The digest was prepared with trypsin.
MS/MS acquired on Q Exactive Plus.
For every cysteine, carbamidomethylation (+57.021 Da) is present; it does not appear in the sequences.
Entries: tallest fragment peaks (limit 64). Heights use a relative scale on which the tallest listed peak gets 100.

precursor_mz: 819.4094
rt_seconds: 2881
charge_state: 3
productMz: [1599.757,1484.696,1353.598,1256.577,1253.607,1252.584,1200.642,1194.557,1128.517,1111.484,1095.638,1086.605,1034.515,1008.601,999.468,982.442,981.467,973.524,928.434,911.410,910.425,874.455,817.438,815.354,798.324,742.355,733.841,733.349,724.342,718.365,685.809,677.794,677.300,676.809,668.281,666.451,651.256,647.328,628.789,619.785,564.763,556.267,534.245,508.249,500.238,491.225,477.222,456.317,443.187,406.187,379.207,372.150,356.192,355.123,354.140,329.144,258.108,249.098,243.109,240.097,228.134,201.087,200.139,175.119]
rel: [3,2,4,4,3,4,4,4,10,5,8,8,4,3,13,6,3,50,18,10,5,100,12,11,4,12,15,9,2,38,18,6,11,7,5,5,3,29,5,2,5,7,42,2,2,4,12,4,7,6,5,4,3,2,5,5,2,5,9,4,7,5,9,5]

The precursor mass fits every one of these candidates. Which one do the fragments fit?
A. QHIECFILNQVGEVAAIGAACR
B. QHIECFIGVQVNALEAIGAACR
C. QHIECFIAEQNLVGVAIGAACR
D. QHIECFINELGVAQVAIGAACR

Candidate C: QHIECFIAEQNLVGVAIGAACR. b and y ions matched in the spectrum: 11 for A, 11 for B, 24 for C and 12 for D.

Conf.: 0.99
Labelled peaks:
| m/z | ion |
|---|---|
| 175.119 | y1 |
| 200.139 | int NL-CO |
| 201.087 | int AE |
| 228.134 | int NL |
| 240.097 | int EQ-H2O |
| 243.109 | int QN |
| 249.098 | b2-NH3 |
| 258.108 | int EQ |
| 329.144 | int AEQ |
| 354.140 | int EQN-H2O |
| 356.192 | int QNL |
| 372.150 | int EQN |
| 379.207 | b3 |
| 406.187 | y3 |
| 443.187 | int AEQN |
| 477.222 | y4 |
| 491.225 | b4-NH3 |
| 500.238 | b8++ |
| 508.249 | b4 |
| 534.245 | y5 |
| 564.763 | b9++ |
| 619.785 | b10-H2O++ |
| 628.789 | b10++ |
| 647.328 | y6 |
| 651.256 | b5-NH3 |
| 668.281 | b5 |
| 676.809 | b11-H2O++ |
| 677.300 | b11-NH3++ |
| 685.809 | b11++ |
| 718.365 | y7 |
| 733.349 | b12-H2O++ |
| 733.841 | b12-NH3++ |
| 742.355 | b12++ |
| 798.324 | b6-NH3 |
| 815.354 | b6 |
| 817.438 | y8 |
| 874.455 | y9 |
| 910.425 | b7-H2O |
| 911.410 | b7-NH3 |
| 928.434 | b7 |
| 973.524 | y10 |
| 981.467 | b8-H2O |
| 982.442 | b8-NH3 |
| 999.468 | b8 |
| 1086.605 | y11 |
| 1111.484 | b9-NH3 |
| 1128.517 | b9 |
| 1200.642 | y12 |
| 1256.577 | b10 |
| 1353.598 | b11-NH3 |